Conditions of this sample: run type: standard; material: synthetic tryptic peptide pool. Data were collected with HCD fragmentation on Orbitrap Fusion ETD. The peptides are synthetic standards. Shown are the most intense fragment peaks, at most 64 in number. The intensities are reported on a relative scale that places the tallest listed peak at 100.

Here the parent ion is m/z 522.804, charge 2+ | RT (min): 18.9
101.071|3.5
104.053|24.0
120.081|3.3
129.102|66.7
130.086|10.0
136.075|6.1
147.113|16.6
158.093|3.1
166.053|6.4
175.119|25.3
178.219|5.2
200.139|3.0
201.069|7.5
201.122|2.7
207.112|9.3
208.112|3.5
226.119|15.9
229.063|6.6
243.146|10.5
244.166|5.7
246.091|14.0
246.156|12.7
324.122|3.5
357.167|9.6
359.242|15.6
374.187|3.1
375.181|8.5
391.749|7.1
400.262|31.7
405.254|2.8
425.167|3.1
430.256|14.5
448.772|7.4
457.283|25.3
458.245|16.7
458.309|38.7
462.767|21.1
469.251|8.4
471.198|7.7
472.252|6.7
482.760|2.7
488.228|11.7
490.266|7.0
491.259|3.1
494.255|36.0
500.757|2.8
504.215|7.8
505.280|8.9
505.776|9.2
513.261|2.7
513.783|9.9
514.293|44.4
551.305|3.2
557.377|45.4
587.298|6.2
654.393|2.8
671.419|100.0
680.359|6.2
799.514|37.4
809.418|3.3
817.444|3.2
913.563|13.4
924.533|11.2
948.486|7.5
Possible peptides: {"MNKNVVLAR": "99%"}
Calculated monoisotopic mass: 1043.5910 Da
Bonds covered: 8 of 8
Neutral mass: 1043.593 Da
Residues whose order the peaks leave open: none
What each peak is:
671.419	y6
557.377	y5
514.293	parent-NH3^2
458.309	y4
799.514	y7
400.262	y7^2
175.119	y1
457.283	y8^2
104.053	imm(M)
359.242	y3
246.091	b2
913.563	y8
246.156	y2
488.228	b4
243.146	internal NK
471.198	b4-NH3
448.772	y8-NH3^2
391.749	y7-NH3^2
229.063	b2-NH3
587.298	b5
374.187	b3
158.093	y1-NH3
654.393	y6-NH3